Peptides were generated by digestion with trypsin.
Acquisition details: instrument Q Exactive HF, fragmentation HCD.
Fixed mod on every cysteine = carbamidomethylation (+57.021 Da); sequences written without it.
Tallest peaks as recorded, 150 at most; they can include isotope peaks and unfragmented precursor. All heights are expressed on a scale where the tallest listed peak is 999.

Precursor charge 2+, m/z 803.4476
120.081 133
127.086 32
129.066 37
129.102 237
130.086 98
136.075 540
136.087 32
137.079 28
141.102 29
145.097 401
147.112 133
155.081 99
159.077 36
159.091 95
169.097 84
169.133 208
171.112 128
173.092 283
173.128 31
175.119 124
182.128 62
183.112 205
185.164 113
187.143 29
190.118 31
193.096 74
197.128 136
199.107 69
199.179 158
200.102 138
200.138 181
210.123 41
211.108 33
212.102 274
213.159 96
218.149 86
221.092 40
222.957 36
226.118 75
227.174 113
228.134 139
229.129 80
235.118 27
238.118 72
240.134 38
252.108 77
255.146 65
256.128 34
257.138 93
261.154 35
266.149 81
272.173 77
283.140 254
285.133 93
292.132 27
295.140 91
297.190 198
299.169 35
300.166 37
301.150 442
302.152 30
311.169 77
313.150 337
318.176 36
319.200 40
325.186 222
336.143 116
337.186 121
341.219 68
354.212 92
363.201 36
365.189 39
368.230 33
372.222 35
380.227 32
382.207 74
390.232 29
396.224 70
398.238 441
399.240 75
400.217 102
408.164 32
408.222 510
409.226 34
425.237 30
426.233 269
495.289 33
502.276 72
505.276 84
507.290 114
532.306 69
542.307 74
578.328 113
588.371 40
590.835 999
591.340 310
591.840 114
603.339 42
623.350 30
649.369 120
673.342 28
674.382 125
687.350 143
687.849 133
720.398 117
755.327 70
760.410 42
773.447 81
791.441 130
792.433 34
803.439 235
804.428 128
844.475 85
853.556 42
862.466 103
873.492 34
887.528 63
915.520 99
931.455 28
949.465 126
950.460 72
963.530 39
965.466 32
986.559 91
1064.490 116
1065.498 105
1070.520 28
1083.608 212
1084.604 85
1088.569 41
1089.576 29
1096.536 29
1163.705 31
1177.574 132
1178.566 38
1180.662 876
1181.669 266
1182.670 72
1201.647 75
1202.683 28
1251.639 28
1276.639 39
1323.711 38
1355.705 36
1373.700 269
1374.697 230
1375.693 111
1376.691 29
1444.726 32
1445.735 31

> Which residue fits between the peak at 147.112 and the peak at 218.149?
Taking the difference yields 71.037, in agreement with alanine (A), residue mass 71.037.

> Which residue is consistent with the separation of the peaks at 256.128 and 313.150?
The gap equals 57.022 and corresponds to glycine (G), which has a residue mass of 57.021.

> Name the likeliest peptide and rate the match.
1. TPGGLPPAAAVAAAAATAK | 99%

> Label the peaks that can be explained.
147.112 -> y1 +K, 218.149 -> y2 +A, 319.200 -> y3 +T, 390.232 -> y4 +A, 532.306 -> y6 +AA, 603.339 -> y7 +A, 674.382 -> y8 +A, 773.447 -> y9 +V, 915.520 -> y11 +AA, 986.559 -> y12 +A, 1083.608 -> y13 +P, 542.307 -> y13++, 1180.662 -> y14 +P, 590.835 -> y14++, 199.107 -> b2 +TP, 256.128 -> b3 +G, 313.150 -> b4 +G, 426.233 -> b5 +L, 129.102 -> y1-H2O, 130.086 -> y1-NH3, 200.138 -> y2-H2O, 372.222 -> y4-H2O, 238.118 -> b3-H2O, 295.140 -> b4-H2O, 408.222 -> b5-H2O, 505.276 -> b6-H2O, 171.112 -> a2, 228.134 -> a3, 398.238 -> a5, 212.102 -> int(PGG), 240.134 -> int(PAA), 266.149 -> int(PPA), 311.169 -> int(PAAA), 325.186 -> int(PGGL), 337.186 -> int(PPAA), 507.290 -> int(PPAAAV), 399.240 -> a5 isotope, 409.226 -> b5-H2O isotope, 591.340 -> y14++ isotope, 591.840 -> y14++ 2nd isotope, 1084.604 -> y13 isotope, 1181.669 -> y14 isotope, 1182.670 -> y14 2nd isotope

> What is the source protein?
Poly(U)-binding-splicing factor PUF60 (Puf60, Q3UEB3), residues 319 to 337.